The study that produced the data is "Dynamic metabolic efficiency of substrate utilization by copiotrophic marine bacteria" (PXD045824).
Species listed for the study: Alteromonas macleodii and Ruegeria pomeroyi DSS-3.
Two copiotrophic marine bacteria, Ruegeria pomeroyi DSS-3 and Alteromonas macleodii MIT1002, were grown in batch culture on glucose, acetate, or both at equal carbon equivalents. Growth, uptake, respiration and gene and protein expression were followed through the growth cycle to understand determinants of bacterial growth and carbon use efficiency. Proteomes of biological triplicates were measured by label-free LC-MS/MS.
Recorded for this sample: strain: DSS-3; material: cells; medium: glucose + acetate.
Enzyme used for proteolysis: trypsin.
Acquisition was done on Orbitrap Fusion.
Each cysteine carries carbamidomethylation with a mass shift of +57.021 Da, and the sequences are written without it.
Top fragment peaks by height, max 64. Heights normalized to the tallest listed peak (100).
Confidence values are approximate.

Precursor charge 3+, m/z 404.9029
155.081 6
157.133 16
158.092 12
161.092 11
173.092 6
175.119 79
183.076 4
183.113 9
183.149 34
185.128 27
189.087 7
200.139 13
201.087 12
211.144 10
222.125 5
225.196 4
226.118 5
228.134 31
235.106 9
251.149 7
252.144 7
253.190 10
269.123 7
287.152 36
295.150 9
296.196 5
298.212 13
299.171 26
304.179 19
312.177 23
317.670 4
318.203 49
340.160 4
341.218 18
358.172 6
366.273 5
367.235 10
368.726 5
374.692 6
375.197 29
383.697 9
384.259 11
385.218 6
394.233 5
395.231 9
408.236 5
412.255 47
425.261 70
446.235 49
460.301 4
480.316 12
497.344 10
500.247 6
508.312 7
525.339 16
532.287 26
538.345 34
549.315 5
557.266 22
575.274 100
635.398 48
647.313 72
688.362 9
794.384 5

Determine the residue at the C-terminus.
That is arginine (R).

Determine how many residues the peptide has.
Number of residues: 11.

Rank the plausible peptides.
LALNIIEAAER
Conf.: 0.99

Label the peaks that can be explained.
[(175.119, "y1"), (375.197, "y3"), (446.235, "y4"), (575.274, "y5"), (688.362, "y6"), (185.128, "b2"), (298.212, "b3"), (412.255, "b4"), (525.339, "b5"), (158.092, "y1-NH3"), (358.172, "y3-NH3"), (557.266, "y5-H2O"), (395.231, "b4-NH3"), (508.312, "b5-NH3"), (157.133, "a2"), (384.259, "a4"), (497.344, "a5"), (299.171, "internal ALN"), (341.218, "internal LNI")]
Probable second peptide in the scan: FRLDDFSTPILHR (4+, m/z 404.97): b2 304.179, y2 312.177, y3 425.261, b4 532.287, y4 538.345, y5 635.398, b5 647.313, b6 794.384